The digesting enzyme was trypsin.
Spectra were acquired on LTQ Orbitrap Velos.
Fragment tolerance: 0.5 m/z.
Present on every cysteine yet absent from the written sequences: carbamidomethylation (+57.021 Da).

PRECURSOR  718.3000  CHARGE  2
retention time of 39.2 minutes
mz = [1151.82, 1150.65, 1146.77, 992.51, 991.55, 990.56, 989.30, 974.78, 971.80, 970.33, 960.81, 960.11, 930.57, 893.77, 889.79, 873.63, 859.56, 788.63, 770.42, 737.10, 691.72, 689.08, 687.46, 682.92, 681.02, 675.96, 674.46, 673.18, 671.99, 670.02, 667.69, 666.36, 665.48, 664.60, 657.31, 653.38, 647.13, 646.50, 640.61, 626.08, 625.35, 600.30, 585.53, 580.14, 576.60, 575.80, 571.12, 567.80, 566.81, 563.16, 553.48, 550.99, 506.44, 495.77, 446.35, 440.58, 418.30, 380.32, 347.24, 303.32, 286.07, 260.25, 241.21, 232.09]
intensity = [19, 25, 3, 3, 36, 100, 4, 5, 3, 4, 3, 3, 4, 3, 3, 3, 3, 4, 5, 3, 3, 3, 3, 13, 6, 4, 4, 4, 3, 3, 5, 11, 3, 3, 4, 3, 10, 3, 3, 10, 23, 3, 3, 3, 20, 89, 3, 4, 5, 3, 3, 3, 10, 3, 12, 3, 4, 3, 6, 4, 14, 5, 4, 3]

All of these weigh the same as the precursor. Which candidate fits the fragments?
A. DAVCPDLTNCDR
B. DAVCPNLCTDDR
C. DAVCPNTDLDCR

DAVCPNLCTDDR, labeled B.

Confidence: 99%
Peak assignments: b3 (286.07), a4 (418.30), b4 (446.35), y4 (506.44), y9²⁺ (575.80), y10²⁺ (625.35), b6 (657.31), y5 (666.36), b7 (770.42), b8 (930.57), y8 (990.56), y8 M+1 (991.55), y9 (1150.65), y9 M+1 (1151.82)